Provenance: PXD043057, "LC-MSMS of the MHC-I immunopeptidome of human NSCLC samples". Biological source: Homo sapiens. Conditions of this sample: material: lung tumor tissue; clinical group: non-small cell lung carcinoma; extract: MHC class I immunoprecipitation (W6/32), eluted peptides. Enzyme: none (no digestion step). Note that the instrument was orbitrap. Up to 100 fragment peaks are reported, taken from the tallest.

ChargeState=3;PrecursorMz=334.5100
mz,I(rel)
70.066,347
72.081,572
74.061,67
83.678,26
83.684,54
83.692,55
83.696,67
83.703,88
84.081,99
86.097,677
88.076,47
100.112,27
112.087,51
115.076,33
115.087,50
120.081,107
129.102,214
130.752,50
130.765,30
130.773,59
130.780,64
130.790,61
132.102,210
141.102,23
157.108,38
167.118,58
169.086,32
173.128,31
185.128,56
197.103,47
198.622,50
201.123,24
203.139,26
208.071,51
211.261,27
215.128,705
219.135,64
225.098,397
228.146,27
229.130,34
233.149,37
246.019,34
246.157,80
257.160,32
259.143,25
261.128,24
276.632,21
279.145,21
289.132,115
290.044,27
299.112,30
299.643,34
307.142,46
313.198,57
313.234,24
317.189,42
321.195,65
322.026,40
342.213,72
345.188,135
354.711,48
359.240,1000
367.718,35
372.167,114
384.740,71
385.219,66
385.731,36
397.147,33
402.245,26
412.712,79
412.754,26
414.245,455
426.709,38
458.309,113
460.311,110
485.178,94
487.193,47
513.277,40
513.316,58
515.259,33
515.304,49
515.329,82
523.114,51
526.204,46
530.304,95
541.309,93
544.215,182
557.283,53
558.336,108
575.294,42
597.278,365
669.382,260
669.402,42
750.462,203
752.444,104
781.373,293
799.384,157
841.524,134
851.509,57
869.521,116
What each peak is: 359.240 is y3 | 86.097 is imm L/I | 72.081 is imm V | 225.098 is b2 | 781.373 is b7-H2O | 132.102 is y1 | 544.215 is b5 | 799.384 is b7 | 372.167 is b3 | 458.309 is y4 | 120.081 is imm F | 515.329 is y5 | 342.213 is y3-NH3 | 313.198 is GVR internal | 185.128 is y2-H2O | 112.087 is imm R-NH3 | 197.103 is a2 | 487.193 is b4 | 526.204 is b5-H2O | 426.709 is b8-H2O 2+ | 203.139 is y2
Candidate sequences:
#1 SHFDGVRAL (99%)
Molecular formula: C44H68N14O13
Theoretical neutral mass: 1000.5090 Da
Precursor error: -0.9 ppm
Matched intensity: 40%
Bond coverage: 7 of 8
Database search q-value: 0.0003
Protein: Striatin-3 (STRN3, Q13033)
Protein's organism: Homo sapiens
Order not fixed by the main ion series: S1-H2
Probable co-eluting peptide: TRSPVKVTL (3+, m/z 334.21): 233.149 is y2 | 345.188 is b3 | 460.311 is y4 | 541.309 is b5 | 669.402 is b6 | 869.521 is b8